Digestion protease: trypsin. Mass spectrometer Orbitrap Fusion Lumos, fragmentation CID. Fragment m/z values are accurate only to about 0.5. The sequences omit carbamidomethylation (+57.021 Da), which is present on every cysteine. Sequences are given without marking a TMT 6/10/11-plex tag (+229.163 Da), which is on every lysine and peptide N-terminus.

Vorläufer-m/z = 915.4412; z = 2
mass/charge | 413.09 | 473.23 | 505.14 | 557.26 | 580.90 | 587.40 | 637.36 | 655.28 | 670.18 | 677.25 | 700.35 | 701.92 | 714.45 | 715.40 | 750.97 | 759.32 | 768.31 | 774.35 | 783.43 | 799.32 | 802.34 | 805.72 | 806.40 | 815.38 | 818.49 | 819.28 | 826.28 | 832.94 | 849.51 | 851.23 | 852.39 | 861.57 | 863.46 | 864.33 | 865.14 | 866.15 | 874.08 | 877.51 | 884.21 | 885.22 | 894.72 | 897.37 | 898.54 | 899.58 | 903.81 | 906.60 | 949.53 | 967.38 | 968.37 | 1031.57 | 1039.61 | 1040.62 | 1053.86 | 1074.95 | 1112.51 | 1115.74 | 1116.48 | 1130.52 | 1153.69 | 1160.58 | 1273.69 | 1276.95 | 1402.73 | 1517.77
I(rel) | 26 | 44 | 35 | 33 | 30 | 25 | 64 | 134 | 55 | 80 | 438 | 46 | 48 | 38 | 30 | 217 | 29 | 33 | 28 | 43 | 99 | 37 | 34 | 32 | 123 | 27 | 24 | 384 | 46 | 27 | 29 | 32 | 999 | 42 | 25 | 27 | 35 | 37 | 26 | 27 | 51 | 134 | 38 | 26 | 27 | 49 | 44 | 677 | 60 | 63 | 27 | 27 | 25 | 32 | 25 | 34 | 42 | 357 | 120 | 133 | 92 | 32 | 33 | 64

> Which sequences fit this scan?
GGENIYPAELEDFF
Match probability: 0.99

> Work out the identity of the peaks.
b3	473.23
y4	557.26
b4	587.40
b5	700.35
y6	799.32
y7-H2O	852.39
b6	863.46
b6 13C	864.33
y8-H2O	949.53
y8	967.38
y8 13C	968.37
b8	1031.57
y9-H2O	1112.51
y9	1130.52
b9	1160.58
b10	1273.69
b11	1402.73
b12	1517.77